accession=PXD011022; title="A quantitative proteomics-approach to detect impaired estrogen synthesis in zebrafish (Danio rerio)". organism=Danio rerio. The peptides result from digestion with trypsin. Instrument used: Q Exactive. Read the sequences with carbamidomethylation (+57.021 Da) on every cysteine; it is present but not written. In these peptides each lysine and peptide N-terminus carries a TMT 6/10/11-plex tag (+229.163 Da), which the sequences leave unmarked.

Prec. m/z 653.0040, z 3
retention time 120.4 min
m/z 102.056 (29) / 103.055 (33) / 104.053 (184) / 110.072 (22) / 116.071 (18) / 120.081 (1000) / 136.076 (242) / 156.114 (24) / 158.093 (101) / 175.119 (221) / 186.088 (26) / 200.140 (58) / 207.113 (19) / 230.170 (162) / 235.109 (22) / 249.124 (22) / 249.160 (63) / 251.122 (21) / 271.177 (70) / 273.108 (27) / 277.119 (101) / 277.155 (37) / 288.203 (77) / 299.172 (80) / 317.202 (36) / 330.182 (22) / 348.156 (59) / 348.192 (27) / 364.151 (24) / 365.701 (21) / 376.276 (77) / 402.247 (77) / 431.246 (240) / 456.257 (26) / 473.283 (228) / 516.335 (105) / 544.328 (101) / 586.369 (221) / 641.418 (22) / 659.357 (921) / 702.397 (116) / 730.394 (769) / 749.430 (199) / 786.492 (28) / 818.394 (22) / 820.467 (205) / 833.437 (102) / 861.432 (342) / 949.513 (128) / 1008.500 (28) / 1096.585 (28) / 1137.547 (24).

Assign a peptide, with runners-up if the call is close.
SNIDAMFEAYIANLR
Confidence in the match: very strong
Runners-up: none found

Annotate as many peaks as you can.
{"175.119": "y1", "288.203": "y2", "402.247": "y3", "473.283": "y4", "586.369": "y5", "749.430": "y6", "820.467": "y7", "949.513": "y8", "1096.585": "y9", "317.202": "b1", "431.246": "b2", "544.328": "b3", "659.357": "b4", "730.394": "b5", "861.432": "b6", "1008.500": "b7", "1137.547": "b8", "158.093": "y1-NH3", "271.177": "y2-NH3", "456.257": "y4-NH3", "516.335": "a3", "702.397": "a5", "833.437": "a6", "186.088": "AN internal", "207.113": "AY-CO internal", "235.109": "AY internal", "249.124": "FE-CO internal", "249.160": "YI-CO internal", "277.119": "FE internal", "277.155": "YI internal", "299.172": "IAN internal", "348.156": "FEA internal", "348.192": "AYI internal", "364.151": "EAY internal", "102.056": "Imm-E", "104.053": "Imm-M", "120.081": "Imm-F", "136.076": "Imm-Y", "230.170": "whole tag"}